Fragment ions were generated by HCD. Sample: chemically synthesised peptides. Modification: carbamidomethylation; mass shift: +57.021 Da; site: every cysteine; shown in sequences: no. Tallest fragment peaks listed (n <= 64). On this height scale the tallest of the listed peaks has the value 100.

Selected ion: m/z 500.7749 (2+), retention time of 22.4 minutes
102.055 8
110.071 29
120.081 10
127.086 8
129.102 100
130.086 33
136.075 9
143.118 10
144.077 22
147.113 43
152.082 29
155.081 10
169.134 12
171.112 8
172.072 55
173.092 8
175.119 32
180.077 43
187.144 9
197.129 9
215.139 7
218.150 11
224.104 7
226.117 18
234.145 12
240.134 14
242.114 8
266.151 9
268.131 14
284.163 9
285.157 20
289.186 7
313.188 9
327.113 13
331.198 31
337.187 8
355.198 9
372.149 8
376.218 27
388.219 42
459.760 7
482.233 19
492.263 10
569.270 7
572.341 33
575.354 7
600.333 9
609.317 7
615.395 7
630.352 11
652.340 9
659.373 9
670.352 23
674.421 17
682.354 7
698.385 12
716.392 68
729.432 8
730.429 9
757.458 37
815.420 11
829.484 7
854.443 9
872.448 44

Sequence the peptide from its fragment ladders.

Since the precursor at m/z 500.7749 has charge 2+, its neutral mass is 999.535 Da.

y ladder as read from the C-terminus, with water plus a proton (19.018) as the base:
y1 147.113: +128.095 = K
y2 234.145: +87.032 = S
y3 331.198: +97.053 = P
y4 388.219: +57.021 = G
y6 630.352: +242.133 = a gap (could be E + L/I, or K + N, in either order)
y8 815.420: +185.068 = a gap (could be A + N, or G + Q, in either order)
y9 872.448: +57.028 = G
Mass difference, last y ion to MH+: 128.09 = K

The b-ion series, read from the N-terminus, with a start of 1.007 (one proton):
b 670.352: +669.345 = a gap, left open
b 854.443: +184.091 = a gap (could be P + S, in either order)
Taking water and the last b ion from MH+ leaves 128.09 = K

So far the sequence reads KG[gap 185.068][gap 242.133]GPSK, with masses in place of the unread parts.

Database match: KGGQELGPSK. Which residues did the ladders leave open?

185.068: GQ, 185.080 by calculation
242.133: EL, 242.127 by calculation
The peptide's calculated mass is 999.535 Da.

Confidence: very high, 99%
Ions assigned:
y1	147.113
y2	234.145
y3	331.198
y4	388.219
y6	630.352
y8	815.420
y9	872.448
b7	670.352
b9	854.443
y1-H2O	129.102
y1-NH3	130.086
y3-H2O	313.188
b3-NH3	226.117
b5-H2O	482.233
b5-NH3^2+	242.114
b7-H2O	652.340
prec-NH3^2+	492.263
internal LGPS	355.198
internal GGQE	372.149
Imm-E	102.055